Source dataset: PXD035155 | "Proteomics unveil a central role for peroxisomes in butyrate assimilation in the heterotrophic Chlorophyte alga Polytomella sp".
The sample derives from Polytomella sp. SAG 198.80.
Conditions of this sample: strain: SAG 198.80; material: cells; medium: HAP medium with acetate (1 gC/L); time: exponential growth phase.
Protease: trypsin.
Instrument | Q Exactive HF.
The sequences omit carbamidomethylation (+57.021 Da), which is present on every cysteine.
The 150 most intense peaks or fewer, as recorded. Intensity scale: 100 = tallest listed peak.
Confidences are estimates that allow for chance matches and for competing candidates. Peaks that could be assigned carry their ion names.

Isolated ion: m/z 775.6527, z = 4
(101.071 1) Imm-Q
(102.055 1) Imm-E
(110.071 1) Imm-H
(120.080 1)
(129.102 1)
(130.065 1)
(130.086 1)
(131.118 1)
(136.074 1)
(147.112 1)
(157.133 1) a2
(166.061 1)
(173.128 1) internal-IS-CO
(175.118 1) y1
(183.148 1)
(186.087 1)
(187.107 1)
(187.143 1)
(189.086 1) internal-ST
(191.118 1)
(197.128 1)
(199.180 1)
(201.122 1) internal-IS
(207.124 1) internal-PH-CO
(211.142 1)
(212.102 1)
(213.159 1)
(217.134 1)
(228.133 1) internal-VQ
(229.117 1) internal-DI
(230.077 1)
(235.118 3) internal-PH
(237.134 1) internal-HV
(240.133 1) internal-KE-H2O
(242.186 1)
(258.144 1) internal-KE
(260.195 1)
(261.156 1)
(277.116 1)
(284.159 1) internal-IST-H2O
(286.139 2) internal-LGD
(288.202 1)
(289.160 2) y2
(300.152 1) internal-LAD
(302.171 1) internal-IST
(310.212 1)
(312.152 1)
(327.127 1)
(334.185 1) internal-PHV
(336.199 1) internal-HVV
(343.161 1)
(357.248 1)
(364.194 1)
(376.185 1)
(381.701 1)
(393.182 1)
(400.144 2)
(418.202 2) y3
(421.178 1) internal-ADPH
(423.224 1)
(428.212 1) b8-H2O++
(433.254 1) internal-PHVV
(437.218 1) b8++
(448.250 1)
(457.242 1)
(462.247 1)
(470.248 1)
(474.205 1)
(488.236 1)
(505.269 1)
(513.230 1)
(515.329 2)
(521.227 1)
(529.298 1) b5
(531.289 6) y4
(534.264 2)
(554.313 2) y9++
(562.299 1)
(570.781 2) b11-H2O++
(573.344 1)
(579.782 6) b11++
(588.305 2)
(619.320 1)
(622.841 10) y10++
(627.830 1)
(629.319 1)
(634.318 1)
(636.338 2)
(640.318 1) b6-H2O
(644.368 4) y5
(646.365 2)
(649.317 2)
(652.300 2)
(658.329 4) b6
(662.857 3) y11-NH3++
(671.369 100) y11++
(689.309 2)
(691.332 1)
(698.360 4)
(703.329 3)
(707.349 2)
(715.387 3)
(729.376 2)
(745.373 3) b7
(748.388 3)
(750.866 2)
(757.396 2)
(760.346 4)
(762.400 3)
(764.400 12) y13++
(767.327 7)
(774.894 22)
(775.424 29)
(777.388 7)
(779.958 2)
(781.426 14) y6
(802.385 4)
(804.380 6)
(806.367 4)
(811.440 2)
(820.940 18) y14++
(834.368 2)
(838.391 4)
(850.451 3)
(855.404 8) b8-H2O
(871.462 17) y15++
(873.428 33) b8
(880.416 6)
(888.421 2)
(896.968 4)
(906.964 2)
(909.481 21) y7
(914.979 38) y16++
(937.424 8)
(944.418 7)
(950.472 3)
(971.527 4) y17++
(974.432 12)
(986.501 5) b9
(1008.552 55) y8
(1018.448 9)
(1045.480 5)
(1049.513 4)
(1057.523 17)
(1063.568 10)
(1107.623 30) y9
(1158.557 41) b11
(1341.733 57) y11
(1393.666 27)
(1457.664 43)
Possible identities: {"IASKEESQLGDISTLADPHVVQHLIENR": "high"}
Formula: C133H219N39O46; Monoisotopic mass: 3098.5996 Da; Error: -5.8 ppm; Share of listed intensity explained: 61%; Bond coverage: 21 of 27; Protein match: acetate--CoA ligase (PPAR00522_LOCUS4459, A0A7S0UP38); Location: 265-292; Neutral mass: 3098.582 Da; Order not fixed by the main ion series: I1-E5, G10-D11, A16-D17